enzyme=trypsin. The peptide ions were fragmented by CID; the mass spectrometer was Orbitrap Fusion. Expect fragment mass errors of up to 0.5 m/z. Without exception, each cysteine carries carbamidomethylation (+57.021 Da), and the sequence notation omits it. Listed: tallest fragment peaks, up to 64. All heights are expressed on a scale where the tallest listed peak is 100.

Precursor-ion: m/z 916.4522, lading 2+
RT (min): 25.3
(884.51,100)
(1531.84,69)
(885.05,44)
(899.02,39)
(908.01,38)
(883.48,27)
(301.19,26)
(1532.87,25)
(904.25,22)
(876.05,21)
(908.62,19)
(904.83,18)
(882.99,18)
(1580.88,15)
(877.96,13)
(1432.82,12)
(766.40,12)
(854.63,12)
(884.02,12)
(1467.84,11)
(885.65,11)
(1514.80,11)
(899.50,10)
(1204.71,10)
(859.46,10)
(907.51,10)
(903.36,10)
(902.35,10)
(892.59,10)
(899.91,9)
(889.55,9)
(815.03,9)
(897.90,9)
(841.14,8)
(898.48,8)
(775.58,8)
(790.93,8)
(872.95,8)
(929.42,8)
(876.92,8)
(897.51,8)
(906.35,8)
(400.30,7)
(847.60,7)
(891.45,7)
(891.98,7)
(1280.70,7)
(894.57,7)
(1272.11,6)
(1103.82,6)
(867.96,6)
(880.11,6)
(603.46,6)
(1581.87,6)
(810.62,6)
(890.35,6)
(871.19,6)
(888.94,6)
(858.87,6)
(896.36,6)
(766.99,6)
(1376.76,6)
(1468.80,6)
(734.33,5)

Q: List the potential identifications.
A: NHGM[Oxidation]GDTSIKFEVVPGK
How sure: 0.99

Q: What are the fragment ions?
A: 301.19 y3 | 400.30 y4 | 775.58 y7 | 1103.82 y10 | 1376.76 y13 | 1580.88 y15 | 790.93 y15^2 | 859.46 y16^2 | 929.42 b9 | 1432.82 b13 | 1531.84 b14 | 766.40 b14^2 | 815.03 b15^2 | 1514.80 b14-NH3 | 1204.71 y11 or b11 | 907.51 precursor-H2O^2 | 1532.87 b14 13C | 1581.87 y15 13C

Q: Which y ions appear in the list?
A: y3, y4, y7, y10, y13, y15 and y16.

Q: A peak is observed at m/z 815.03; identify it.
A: m/z 815.03 is identified as b15^2, representing the first 15 residues (NHGMGDTSIKFEVVP), charge 2+.

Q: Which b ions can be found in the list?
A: b9, b13, b14 and b15.